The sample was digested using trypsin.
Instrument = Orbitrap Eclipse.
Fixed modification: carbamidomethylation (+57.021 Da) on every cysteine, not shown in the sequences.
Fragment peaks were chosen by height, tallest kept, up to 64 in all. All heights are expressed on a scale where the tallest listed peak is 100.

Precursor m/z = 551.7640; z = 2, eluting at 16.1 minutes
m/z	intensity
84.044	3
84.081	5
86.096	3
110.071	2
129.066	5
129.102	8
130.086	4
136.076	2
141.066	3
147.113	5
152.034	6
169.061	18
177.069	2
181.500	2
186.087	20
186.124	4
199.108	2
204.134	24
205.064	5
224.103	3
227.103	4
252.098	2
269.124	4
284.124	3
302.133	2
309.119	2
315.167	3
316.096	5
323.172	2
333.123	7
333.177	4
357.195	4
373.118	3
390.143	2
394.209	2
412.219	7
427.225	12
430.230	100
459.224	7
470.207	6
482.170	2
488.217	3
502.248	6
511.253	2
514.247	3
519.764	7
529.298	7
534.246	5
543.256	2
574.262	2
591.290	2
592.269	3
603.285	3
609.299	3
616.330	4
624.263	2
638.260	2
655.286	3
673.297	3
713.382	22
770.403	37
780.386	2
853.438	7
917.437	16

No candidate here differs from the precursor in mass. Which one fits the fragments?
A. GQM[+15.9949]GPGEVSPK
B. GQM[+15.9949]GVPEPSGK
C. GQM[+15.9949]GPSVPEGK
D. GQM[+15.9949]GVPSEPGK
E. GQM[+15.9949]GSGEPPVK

Choice C, GQM[+15.9949]GPSVPEGK.

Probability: 99%
Labelled peaks:
- 147.113: y1
- 204.134: y2
- 333.177: y3
- 430.230: y4
- 529.298: y5
- 616.330: y6
- 713.382: y7
- 357.195: y7++
- 770.403: y8
- 917.437: y9
- 459.224: y9++
- 186.087: b2
- 333.123: b3
- 390.143: b4
- 673.297: b7
- 129.102: y1-H2O
- 130.086: y1-NH3
- 186.124: y2-H2O
- 315.167: y3-H2O
- 412.219: y4-H2O
- 853.438: y9-CH4SO
- 427.225: y9-CH4SO++
- 514.247: y10-H2O++
- 169.061: b2-NH3
- 269.124: b3-CH4SO
- 316.096: b3-NH3
- 373.118: b4-NH3
- 609.299: b7-CH4SO
- 655.286: b7-H2O
- 519.764: precursor-CH4SO++
- 177.069: internal-M[+15.9949]G-CO
- 199.108: internal-PE-CO
- 205.064: internal-M[+15.9949]G
- 227.103: internal-PE
- 284.124: internal-PEG
- 84.044: imm E-H2O
- 84.081: imm K-NH3